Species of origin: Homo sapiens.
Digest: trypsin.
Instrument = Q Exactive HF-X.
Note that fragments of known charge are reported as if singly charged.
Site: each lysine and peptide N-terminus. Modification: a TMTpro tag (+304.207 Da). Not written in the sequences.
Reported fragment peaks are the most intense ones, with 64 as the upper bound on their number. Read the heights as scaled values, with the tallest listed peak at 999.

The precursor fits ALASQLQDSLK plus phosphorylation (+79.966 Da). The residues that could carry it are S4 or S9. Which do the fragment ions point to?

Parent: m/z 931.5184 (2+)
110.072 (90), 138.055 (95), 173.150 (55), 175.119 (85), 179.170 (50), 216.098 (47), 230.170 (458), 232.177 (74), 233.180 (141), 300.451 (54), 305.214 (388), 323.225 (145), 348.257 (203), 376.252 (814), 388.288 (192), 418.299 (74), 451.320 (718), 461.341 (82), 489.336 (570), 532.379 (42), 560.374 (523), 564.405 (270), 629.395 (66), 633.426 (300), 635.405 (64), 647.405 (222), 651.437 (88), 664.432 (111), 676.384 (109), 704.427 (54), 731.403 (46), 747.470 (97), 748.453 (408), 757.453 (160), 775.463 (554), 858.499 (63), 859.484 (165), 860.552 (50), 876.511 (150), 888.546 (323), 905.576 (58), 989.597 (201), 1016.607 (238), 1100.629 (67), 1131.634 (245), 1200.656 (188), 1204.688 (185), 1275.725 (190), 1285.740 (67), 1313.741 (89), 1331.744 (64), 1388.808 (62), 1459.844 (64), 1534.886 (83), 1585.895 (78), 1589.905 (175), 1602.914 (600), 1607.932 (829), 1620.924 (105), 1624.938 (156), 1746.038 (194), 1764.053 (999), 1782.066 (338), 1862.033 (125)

The signal assigned to b_5 at 775.463, b_6 at 888.546 and b_8 at 1131.634 is compatible with S9 and not with S4. The modification is assigned to S9: ALASQLQDS(ph)LK.

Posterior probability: 99%
Assignments: internal SQ = 216.098, cleaved tag = 305.214, a_1 = 348.257, b_1 = 376.252, y_1 = 451.320, a_2 = 461.341, b_2 = 489.336, a_3 = 532.379, b_3 = 560.374, y_2 = 564.405, b_4-H2O = 629.395, y_3-H3PO4 = 633.426, b_4 = 647.405, y_3 = 731.403, a_5 = 747.470, y_4-H3PO4 = 748.453, b_5-H2O = 757.453, b_5 = 775.463, a_6 = 860.552, y_5-H3PO4 = 876.511, b_6 = 888.546, y_6-H3PO4 = 989.597, b_7 = 1016.607, b_8 = 1131.634, b_9-H3PO4 = 1200.656, y_8-H3PO4 = 1204.688, y_9-H3PO4 = 1275.725, b_10-H3PO4 = 1313.741, y_10-H3PO4 = 1388.808, p = 1862.033